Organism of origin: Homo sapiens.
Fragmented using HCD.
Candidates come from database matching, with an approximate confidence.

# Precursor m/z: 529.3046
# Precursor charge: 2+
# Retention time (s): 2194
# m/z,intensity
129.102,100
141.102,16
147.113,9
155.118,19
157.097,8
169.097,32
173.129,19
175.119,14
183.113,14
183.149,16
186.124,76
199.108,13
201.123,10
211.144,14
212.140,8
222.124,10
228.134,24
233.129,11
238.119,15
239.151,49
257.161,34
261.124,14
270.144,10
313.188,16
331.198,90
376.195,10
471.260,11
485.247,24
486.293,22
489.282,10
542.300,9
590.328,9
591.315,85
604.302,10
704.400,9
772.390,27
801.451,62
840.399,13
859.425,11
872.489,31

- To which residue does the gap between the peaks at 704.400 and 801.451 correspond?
  The gap equals 97.051 and corresponds to proline (P), which has a residue mass of 97.053.

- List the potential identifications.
  GKAPLPYPSK 99%

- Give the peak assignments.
  147.113,y1
331.198,y3
591.315,y5
704.400,y6
801.451,y7
872.489,y8
186.124,b2
257.161,b3
129.102,y1-H2O
313.188,y3-H2O
169.097,b2-NH3
239.151,b3-H2O
183.149,int PL-CO
211.144,int PL
233.129,int PY-CO
261.124,int PY
471.260,int PLPY

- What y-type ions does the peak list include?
  y1, y3, y5, y6, y7 and y8.

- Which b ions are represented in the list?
  b2 and b3.

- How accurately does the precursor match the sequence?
  The calculated m/z equals 529.3057; accordingly, the error equals -2.0 ppm.